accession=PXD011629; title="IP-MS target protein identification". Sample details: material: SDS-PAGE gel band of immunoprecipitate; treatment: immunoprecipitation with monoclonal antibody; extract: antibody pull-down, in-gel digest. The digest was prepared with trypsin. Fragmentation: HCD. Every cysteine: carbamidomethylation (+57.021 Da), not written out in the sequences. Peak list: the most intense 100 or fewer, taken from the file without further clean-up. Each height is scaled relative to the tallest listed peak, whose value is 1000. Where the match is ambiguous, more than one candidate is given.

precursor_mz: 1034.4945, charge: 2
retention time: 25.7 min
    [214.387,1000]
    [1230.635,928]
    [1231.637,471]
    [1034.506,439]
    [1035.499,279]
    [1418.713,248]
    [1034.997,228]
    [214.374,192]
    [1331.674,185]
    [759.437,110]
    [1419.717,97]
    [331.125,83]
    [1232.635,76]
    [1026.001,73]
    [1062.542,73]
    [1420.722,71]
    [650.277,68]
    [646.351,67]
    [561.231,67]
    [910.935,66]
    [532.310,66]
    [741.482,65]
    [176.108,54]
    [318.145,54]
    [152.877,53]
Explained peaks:
532.31: y4
646.35: y5 +N
759.44: y6 +L
1062.54: y9 +SSE
1230.64: y11 +PA
1331.67: y12 +T
1418.71: y13 +S
650.28: b6
318.15: b3-H2O
561.23: b5-H2O
331.13: int. SQD
1231.64: y11 13C
1232.64: y11 13C2
1419.72: y13 13C
1420.72: y13 13C2
Possible identities:
#1 FTSQDASTPASSELNKQEK, very likely, 90%
Mods: none
Chemical formula: C86H138N24O35
Calculated monoisotopic mass: 2066.9756 Da
Share of listed intensity explained: 52%
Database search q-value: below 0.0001
From protein: Claspin (CLSPN, Q9HAW4)
Species: Homo sapiens
Measured neutral mass: 2066.974 Da
Order not fixed by the main ion series: F1-A6, P9-A10, S11-E13, K16-K19